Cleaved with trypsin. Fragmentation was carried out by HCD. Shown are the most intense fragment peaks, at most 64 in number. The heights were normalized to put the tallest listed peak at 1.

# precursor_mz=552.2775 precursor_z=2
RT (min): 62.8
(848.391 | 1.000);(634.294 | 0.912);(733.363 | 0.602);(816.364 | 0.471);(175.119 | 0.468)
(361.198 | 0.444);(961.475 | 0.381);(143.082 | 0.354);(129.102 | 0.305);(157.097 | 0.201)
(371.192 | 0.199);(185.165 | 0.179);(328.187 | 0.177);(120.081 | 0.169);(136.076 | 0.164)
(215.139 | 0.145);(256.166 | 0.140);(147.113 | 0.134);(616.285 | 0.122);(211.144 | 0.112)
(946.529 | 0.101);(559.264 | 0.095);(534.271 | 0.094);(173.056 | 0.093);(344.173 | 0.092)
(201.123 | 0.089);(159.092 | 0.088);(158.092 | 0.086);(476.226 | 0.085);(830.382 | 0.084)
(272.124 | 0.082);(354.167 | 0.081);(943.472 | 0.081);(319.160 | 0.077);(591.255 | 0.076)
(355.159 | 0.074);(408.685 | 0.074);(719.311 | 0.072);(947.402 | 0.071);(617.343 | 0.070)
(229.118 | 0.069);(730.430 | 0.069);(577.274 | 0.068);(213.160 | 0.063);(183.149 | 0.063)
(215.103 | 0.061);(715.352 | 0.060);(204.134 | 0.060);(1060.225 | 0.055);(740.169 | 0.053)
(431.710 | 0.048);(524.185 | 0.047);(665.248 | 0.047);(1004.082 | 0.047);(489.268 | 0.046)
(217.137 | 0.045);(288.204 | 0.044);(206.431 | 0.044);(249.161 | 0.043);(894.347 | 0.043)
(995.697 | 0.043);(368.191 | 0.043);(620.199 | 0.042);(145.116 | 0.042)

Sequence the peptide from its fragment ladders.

Precursor: m/z 552.2775; charge: 2+; neutral mass: 1102.540 Da.

The y-ion series, read from the C-terminus, with a start of 19.018 (water plus a proton):
y1 175.119: +156.101 = R
y2 361.198: +186.079 = W
y4 577.274: +216.076 = a gap consistent with D + T, or E + S
y5 634.294: +57.020 = G
y6 733.363: +99.069 = V
y7 848.391: +115.028 = D
y8 961.475: +113.084 = L/I
Intact peptide (MH+) less the final y ion: 142.07 = maybe A + A

b series from the N-terminal end, starting value H+ (1.007):
b(n) 143.082: +142.075 = maybe A + A
b(n) 256.166: +113.084 = L/I
b(n) 371.192: +115.026 = D

What the steps support is <142.075>LDVG<216.076>WR; they leave the rest open. I and L are not distinguished.

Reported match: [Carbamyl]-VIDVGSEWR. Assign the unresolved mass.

Gap 142.075 -> [Carbamyl]-V (142.074)
Gap 216.076 -> SE (216.075)
The whole peptide comes to 1102.541 Da, against 1102.540 measured.

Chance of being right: 0.99
Annotation: [(129.102, "internal-VG-CO"), (143.082, "b1"), (157.097, "internal-VG"), (158.092, "y1-NH3"), (159.092, "W immonium"), (175.119, "y1"), (201.123, "internal-ID-CO"), (215.103, "internal-DV"), (229.118, "internal-ID"), (256.166, "b2"), (272.124, "internal-DVG"), (328.187, "internal-IDV"), (344.173, "y2-NH3"), (361.198, "y2"), (371.192, "b3"), (559.264, "y4-H2O"), (577.274, "y4"), (616.285, "y5-H2O"), (634.294, "y5"), (715.352, "y6-H2O"), (733.363, "y6"), (830.382, "y7-H2O"), (848.391, "y7"), (943.472, "y8-H2O"), (961.475, "y8")]